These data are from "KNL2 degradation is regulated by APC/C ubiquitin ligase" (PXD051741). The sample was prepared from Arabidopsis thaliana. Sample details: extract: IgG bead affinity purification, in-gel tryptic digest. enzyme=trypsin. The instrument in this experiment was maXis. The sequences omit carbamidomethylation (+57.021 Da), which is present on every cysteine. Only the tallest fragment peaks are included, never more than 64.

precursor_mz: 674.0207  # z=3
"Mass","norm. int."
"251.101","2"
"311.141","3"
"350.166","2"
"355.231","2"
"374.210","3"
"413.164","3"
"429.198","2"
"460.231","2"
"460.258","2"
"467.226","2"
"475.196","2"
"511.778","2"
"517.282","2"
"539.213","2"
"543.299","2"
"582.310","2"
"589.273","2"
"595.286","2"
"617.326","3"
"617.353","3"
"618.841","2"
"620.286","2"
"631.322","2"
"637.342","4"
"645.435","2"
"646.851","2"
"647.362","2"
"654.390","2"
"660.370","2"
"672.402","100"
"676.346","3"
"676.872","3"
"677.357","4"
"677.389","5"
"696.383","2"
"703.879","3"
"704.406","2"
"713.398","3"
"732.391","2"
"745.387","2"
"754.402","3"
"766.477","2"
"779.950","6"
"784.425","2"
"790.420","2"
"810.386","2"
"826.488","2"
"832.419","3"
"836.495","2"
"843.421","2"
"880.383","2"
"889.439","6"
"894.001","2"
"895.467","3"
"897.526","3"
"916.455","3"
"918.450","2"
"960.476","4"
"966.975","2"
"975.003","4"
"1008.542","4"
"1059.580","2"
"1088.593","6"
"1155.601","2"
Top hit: IGAIMGLGIAYAGSQNDQIK (probable)
Modifications: none
Formula: C88H146N24O28S
Explained intensity: 13%
Stretches of unproven order: I1-I4, M5-G6, L7-G8, N16-K20
Peaks accounted for:
617.33	y5
745.39	y6
832.42	y7
889.44	y8
960.48	y9
355.23	b4
543.30	b6
713.40	b8
826.49	b9
897.53	b10
589.27	y11-NH3²⁺